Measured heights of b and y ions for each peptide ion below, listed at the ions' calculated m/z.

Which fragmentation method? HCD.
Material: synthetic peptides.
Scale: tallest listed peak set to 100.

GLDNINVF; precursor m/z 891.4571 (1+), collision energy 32
171.113 45 b2
265.155 10 y2
286.140 41 b3
379.198 5 y3
400.183 100 b4
513.267 98 b5
627.310 18 b6
726.378 44 b7

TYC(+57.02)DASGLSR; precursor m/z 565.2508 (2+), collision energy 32
175.119 4 y1
262.151 4 y2
265.118 12 b2
375.235 1 y3
425.149 2 b3
432.257 11 y4
433.195 7 y8^2
514.727 2 y9^2
519.289 22 y5
590.326 35 y6
705.353 44 y7
865.383 100 y8
1028.447 3 y9

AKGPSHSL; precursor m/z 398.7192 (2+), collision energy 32
110.071 26 imm H
132.102 8 y1
200.139 23 b2
219.134 17 y2
257.161 3 b3
289.656 8 b6^2
333.172 10 b7^2
356.193 29 y3
363.201 17 y7^2
443.225 8 y4
540.278 15 y5
578.305 6 b6
597.299 100 y6
725.394 6 y7

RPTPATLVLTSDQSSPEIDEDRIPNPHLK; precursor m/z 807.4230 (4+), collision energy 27
369.219 14 b7^2
418.753 57 b8^2
475.295 29 b9^2
525.819 29 b10^2
737.430 71 b7
836.499 100 b8
836.936 71 y14^2
841.429 29 b23^3
880.452 57 y15^2
923.968 86 y16^2
949.583 43 b9
987.998 29 y17^2
1045.511 86 y18^2
1089.027 86 y19^2
1139.551 86 y20^2
1196.093 29 y21^2

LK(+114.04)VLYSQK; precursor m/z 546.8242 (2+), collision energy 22
147.113 11 y1
356.229 42 b2
362.203 21 y3
455.298 20 b3
490.282 22 y7^2
525.267 24 y4
568.382 15 b4
638.351 29 y5
731.445 18 b5
737.419 100 y6
818.477 5 b6
946.536 12 b7
979.557 6 y7

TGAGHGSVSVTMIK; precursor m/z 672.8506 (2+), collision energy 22
147.113 35 y1
159.076 3 b2
230.114 6 b3
260.197 25 y2
391.237 10 y3
424.194 67 b5
477.736 11 b11^2
481.215 19 b6
492.285 23 y4
529.787 67 y10^2
543.256 19 b12^2
558.298 71 y11^2
568.247 9 b7
593.816 53 y12^2
599.798 13 b13^2
622.327 24 y13^2
667.316 30 b8
678.385 28 y6
754.348 5 b9
777.454 46 y7
853.416 16 b10
864.486 23 y8
921.507 100 y9
954.464 20 b11
1058.566 9 y10
1085.504 42 b12
1115.588 8 y11
1198.589 41 b13

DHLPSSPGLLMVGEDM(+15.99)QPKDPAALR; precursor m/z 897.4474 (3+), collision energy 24
253.093 36 b2
366.177 67 b3
527.330 15 y5
1027.524 15 y19^2
1082.506 9 b20^2
1163.083 100 y22^2
1219.625 12 y23^2

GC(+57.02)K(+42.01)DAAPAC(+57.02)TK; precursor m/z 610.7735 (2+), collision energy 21
147.113 3 y1
218.059 16 b2
248.160 7 y2
388.165 26 b3
408.191 5 y3
479.228 3 y4
502.247 44 y9^2
503.192 15 b4
574.229 18 b5
576.281 100 y5
582.263 8 y10^2
645.266 47 b6
647.318 32 y6
718.355 20 y7
813.356 2 b8
833.382 38 y8
973.387 3 b9
1003.488 17 y9
1074.434 2 b10

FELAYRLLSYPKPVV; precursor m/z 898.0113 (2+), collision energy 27
217.155 4 y2
277.118 10 b2
314.207 100 y3
390.202 6 b3
442.302 5 y4
461.239 4 b4
539.355 31 y5
702.419 8 y6
703.414 3 y12^2
741.411 5 b12^2
759.956 15 y13^2
780.404 5 b6
789.451 8 y7
789.938 26 b13^2
839.472 27 b14^2
893.488 4 b7
902.535 2 y8
1006.572 25 b8
1093.604 26 b9
1256.667 81 b10
1353.720 3 b11
1481.815 65 b12

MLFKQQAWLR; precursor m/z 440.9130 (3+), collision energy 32
175.119 51 y1
245.132 12 b2
288.203 20 y2
465.269 41 y7^2
474.282 29 y3
538.804 24 y8^2
545.319 34 y4
595.346 7 y9^2
673.378 54 y5
801.437 100 y6
929.532 20 y7

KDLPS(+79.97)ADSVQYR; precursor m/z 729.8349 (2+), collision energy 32
175.119 16 y1
244.129 37 b2
338.182 6 y2
357.213 100 b3
466.241 11 y3
551.732 27 y9^2
565.309 7 y4
608.274 7 y10^2
652.341 55 y5
767.368 22 y6
807.328 6 b7
838.405 25 y7
1102.456 12 y9

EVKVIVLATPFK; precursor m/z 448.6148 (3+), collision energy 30
147.113 23 y1
196.121 2 y3^2
229.118 2 b2
246.644 2 y4^2
294.181 14 y2
357.213 2 b3
391.234 100 y3
456.282 14 b4
492.282 31 y4
563.319 40 y5
569.366 28 b5
668.434 20 b6
676.403 36 y6
775.471 6 y7